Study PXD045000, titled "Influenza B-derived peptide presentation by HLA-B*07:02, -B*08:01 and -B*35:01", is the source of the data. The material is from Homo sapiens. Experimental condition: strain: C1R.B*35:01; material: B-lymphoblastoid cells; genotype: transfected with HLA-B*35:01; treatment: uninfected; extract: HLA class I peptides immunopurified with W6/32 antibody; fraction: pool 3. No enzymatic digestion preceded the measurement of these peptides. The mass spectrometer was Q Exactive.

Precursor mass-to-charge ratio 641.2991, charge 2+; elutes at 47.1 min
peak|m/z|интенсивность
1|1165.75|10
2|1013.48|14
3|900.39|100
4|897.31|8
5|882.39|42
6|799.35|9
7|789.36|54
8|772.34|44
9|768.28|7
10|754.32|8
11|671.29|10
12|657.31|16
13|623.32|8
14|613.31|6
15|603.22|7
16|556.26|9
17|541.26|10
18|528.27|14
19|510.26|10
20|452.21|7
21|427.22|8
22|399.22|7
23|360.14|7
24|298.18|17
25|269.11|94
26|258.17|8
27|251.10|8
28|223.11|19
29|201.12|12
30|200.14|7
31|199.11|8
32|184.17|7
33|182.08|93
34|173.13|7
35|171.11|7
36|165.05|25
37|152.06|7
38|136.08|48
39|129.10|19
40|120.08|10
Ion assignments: 182.08 y1 +Y, 269.11 y2 +S, 510.26 y4 +QI, 754.32 y6 +ED, 199.11 b2 +TP, 298.18 b3 +V, 399.22 b4 +T, 528.27 b5 +E, 657.31 b6 +E, 772.34 b7 +D, 900.39 b8 +Q, 1013.48 b9 +I, 251.10 y2-H2O, 882.39 b8-H2O, 171.11 a2, 173.13 internal VT-CO, 201.12 internal VT, 360.14 internal TEE, 427.22 internal PVTE, 556.26 internal PVTEE, 671.29 internal PVTEED, 136.08 Imm-Y
Rank 1: TPVTEEDQISY
Certainty: near certain
Modified residues: none | Formula: C55H84N12O23 | Error: +5.0 ppm | Backbone bonds with an ion: 9 of 10 | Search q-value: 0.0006 | Source protein: PHD finger protein 3 (PHF3, Q92576) | Residues: 1275-1285